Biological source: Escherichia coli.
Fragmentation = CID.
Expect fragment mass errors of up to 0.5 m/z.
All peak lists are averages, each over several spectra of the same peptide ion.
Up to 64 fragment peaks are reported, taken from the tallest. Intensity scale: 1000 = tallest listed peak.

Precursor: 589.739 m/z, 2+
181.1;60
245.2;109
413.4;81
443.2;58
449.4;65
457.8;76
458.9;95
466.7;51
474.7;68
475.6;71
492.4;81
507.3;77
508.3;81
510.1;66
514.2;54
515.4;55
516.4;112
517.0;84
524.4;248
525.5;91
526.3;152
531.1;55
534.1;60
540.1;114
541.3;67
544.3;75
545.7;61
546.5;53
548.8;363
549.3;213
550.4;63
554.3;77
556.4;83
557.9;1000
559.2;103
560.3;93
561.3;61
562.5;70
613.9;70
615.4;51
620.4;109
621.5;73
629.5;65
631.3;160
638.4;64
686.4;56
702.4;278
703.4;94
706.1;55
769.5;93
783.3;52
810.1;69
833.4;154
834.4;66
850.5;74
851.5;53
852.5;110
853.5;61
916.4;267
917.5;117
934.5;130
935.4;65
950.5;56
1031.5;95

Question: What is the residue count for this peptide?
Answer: Length: 10 residues.

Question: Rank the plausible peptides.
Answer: M(+15.99)PTMAAM(+15.99)CYK
Posterior probability: 95%
Also possible: n/a

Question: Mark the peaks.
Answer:
- y6, 702.4
- y8-H2O, 916.4
- y5, 631.3
- y7, 833.4
- y8, 934.5
- y8-H2O+i, 917.5
- y9^2, 516.4
- b2, 245.2
- y8-H2O^2, 458.9
- y9, 1031.5
- y6+i, 703.4
- y4, 560.3
- y3, 413.4
- y7+i, 834.4
- y8+i, 935.4

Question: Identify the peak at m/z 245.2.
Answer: It is b2 at m/z 245.2: the first 2 residues (MP), charge 1+.

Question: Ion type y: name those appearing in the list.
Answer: y3, y4, y5, y6, y7, y8 and y9.

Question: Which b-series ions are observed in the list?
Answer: b2.

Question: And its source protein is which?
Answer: Citrate synthase (gltA, P0ABH7), residues 169 to 178.